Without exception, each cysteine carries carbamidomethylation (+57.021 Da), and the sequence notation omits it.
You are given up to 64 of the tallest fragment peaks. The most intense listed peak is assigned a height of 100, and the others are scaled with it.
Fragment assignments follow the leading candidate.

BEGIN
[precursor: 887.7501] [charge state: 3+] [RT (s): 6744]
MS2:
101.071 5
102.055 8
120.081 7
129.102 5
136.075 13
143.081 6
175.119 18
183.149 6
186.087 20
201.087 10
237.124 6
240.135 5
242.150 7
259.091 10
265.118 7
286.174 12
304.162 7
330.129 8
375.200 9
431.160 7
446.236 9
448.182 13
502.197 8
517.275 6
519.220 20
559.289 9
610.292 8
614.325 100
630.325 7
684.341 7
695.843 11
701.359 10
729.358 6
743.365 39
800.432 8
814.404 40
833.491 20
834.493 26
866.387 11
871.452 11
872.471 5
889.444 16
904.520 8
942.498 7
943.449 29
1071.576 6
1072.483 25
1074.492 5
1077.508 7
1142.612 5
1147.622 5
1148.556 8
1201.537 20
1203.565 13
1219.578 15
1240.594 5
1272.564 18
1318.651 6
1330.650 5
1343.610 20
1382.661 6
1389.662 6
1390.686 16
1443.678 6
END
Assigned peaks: 175.119 [y1]; 304.162 [y2]; 375.200 [y3]; 446.236 [y4]; 517.275 [y5]; 614.325 [y6]; 743.365 [y7]; 814.404 [y8]; 943.449 [y9]; 1072.483 [y10]; 1201.537 [y11]; 1272.564 [y12]; 1343.610 [y13]; 186.087 [b2]; 448.182 [b4]; 519.220 [b5]; 729.358 [b7]; 1077.508 [b10]; 1148.556 [b11]; 1219.578 [b12]; 1318.651 [b13]; 1389.662 [b14]; 431.160 [b4-17]; 502.197 [b5-17]; 1443.678 [b15-17]; 701.359 [a7]; 143.081 [internal AA]; 201.087 [internal AE]; 240.135 [internal PAA]; 242.150 [internal AAV]; 259.091 [internal EE]; 330.129 [internal AEE]; 559.289 [internal PIYNA]; 630.325 [internal PIYNAA]; 102.055 [immonium E]; 120.081 [immonium F]; 136.075 [immonium Y]
Hits:
- ANFDAPIYNAAAVAAEEEAEPAAAER	0.99
PTMs: none
Formula: C115H173N31O42
Explained intensity: 70%
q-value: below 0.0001
Source protein: Pseudouridine synthase (RL0892, Q1MKW5)
Protein positions: 293-318
Neutral mass: 2660.228 Da

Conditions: The enzyme used for digestion was trypsin. Precursors were fragmented using HCD; instrument: Orbitrap Exploris 480.